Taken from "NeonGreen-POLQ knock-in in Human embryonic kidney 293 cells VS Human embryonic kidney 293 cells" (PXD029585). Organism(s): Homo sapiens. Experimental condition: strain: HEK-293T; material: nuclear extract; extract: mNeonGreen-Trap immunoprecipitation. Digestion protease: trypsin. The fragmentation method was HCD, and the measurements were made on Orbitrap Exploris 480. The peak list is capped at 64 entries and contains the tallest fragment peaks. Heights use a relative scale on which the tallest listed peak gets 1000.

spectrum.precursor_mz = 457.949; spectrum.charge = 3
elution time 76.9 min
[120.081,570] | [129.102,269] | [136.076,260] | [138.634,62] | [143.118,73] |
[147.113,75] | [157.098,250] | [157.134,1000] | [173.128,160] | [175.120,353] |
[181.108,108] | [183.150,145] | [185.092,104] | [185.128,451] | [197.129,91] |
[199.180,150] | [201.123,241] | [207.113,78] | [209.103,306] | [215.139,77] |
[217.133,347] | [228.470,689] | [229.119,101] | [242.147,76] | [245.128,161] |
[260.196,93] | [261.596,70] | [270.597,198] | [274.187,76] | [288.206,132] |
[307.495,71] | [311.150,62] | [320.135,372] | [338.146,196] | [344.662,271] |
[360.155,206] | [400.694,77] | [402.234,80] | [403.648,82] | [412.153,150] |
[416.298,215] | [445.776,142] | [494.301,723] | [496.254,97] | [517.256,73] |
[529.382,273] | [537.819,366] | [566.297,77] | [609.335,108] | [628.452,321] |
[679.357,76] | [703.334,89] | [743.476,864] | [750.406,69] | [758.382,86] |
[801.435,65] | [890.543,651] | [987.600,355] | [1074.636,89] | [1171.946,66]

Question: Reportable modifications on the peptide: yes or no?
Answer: None to report.

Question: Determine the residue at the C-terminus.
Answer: Arginine, symbol R.

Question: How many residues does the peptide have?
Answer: Residue count: 12.

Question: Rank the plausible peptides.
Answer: ALISPFDVIKIR
Confidence in the match: 0.99

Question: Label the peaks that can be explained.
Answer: a2 = 157.13, y6 = 743.48, y8^2 = 494.30, y7 = 890.54, imm. F = 120.08, b2 = 185.13, y9^2 = 537.82, y8 = 987.60, y1 = 175.12, int(PF-CO) = 217.13, y5 = 628.45, y4 = 529.38, int(SP-CO) = 157.10, int(IS) = 201.12, y3 = 416.30, int(PFD) = 360.16, int(PF) = 245.13, int(IS-CO) = 173.13, y7^2 = 445.78, y2 = 288.21, int(SP) = 185.09, y9 = 1074.64